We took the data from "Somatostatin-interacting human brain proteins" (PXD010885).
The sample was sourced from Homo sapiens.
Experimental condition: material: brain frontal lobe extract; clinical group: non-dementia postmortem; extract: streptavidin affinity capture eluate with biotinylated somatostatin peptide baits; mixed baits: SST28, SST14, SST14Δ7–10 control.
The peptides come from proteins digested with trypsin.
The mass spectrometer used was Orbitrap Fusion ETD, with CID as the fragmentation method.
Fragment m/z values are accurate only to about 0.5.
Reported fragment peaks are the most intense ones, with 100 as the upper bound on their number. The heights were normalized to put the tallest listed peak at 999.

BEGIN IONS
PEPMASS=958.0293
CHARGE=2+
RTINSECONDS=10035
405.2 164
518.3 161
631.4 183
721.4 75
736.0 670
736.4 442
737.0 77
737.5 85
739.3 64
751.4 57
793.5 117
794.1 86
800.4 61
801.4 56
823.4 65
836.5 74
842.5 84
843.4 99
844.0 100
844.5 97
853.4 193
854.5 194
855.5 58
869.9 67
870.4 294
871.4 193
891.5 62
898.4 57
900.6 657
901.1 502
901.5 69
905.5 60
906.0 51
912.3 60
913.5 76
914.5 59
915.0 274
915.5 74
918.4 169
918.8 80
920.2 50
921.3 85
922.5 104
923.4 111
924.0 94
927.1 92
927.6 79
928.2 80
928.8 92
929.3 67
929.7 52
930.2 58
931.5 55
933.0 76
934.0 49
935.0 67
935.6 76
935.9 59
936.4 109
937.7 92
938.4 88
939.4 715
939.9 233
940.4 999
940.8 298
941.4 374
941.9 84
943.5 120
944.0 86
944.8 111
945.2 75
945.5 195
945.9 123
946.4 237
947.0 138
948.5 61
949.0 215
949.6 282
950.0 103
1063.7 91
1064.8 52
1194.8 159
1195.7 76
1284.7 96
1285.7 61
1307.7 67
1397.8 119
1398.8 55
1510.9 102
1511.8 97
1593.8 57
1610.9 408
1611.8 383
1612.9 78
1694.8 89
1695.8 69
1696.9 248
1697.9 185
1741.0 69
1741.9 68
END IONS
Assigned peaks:
405.2 y3
518.3 y4
631.4 y5
721.4 b6
736.0 y9++
793.5 y10++
844.0 y11++
900.6 y12++
949.0 p-H2O++
1063.7 y6
1064.8 y6 M+1
1194.8 y7
1195.7 y7 M+1
1284.7 b8
1285.7 b8 M+1
1397.8 b9
1398.8 b9 M+1
1510.9 b10
1511.8 b10 M+1
1593.8 b11-H2O
1741.0 b12
1741.9 b12 M+1
Likeliest peptide: DLTDYLMK(itraq8)ILTER
Reliability: very high
Alternative assignments: none
Modified residues: an iTRAQ 8-plex tag on K8 | Formula: C78[13C]7H143N20[15N]O26S | Intensity explained: 23% | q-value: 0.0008